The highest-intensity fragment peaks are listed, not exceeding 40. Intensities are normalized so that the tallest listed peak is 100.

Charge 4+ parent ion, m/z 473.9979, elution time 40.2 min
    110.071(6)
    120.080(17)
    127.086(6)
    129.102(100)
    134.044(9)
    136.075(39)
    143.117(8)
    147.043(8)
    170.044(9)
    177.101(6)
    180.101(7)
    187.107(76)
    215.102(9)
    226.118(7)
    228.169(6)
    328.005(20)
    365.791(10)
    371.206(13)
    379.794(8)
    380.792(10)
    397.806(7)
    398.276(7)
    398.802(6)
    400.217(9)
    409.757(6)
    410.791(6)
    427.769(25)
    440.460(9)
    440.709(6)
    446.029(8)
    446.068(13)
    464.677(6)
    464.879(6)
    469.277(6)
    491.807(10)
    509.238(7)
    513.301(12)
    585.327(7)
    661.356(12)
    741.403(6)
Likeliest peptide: DVKGIKVQSVDKQYNDG (prob. 90%)
Mods: none
Chemical formula: C81H133N23O29
Matched intensity: 30%
Bond coverage: 4 of 16
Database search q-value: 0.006
Neutral mass: 1891.962 Da
Order not shown by the fragments: D1-V2, K3-G4, K6-D11, K12-G17
Annotated peaks:
187.107,a2
136.075,imm Y
513.301,b5
400.217,b4
215.102,b2
398.276,int VKGI
585.327,b11^2
469.277,b9-H2O^2

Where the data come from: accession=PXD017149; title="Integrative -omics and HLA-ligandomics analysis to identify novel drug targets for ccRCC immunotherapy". Sampled organism(s): Homo sapiens. Recorded for this sample: material: tumor tissue; clinical group: clear cell renal cell carcinoma; extract: HLA class II peptides (Tü39 and L243 immunoprecipitation). Note that the peptides were measured with no protease digestion. MS2 spectra: HCD, acquired on LTQ Orbitrap.